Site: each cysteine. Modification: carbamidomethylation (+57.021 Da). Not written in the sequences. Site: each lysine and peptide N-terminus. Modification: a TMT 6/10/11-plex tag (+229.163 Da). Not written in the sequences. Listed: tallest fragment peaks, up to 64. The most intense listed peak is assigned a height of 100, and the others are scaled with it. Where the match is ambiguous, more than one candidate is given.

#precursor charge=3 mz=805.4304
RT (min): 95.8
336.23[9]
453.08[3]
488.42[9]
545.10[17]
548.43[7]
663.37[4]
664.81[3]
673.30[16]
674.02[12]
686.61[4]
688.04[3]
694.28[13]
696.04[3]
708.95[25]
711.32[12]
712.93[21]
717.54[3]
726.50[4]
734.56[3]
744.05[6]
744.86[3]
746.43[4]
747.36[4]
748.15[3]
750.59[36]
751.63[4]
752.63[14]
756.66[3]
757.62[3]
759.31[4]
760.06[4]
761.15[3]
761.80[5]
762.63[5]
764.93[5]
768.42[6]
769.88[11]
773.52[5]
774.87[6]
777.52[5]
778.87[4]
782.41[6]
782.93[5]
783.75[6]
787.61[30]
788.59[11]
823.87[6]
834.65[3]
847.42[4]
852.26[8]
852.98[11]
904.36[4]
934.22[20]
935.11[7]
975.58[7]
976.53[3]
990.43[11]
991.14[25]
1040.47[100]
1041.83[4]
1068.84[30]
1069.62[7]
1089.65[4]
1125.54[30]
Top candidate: FQSAAIGALQEASEAYLVGLF
Certainty: 90%
Mods: only the fixed ones; Calculated mass: 2413.2732 Da; Error: -1.6 ppm
Fragment ions:
y3+ 336.23
y5+ 548.43
y6+ 711.32
y7+ 782.41
b4+ 663.37
b5+ 734.56
b6+ 847.42
b8+ 975.58
b9++ 545.10
b11++ 673.30
b12++ 708.95
b13++ 752.63
b16++ 934.22
b17++ 990.43
b18++ 1040.47
b19++ 1068.84
b20++ 1125.54
b8++ or b2-NH3+ 488.42
b8+ 13C 976.53

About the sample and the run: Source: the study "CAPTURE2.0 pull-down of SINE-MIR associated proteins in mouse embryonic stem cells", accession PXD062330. The origin of the sample is Mus musculus. The sample: strain: embryonic stem cells; material: cells; extract: CAPTURE2.0 biotin pull-down (biotinylated dCas9 with MIR-targeting sgRNAs). Proteins were cut into peptides with trypsin. Fragment spectra were generated by CID and measured on Orbitrap Eclipse. Fragment tolerance: 0.5 m/z.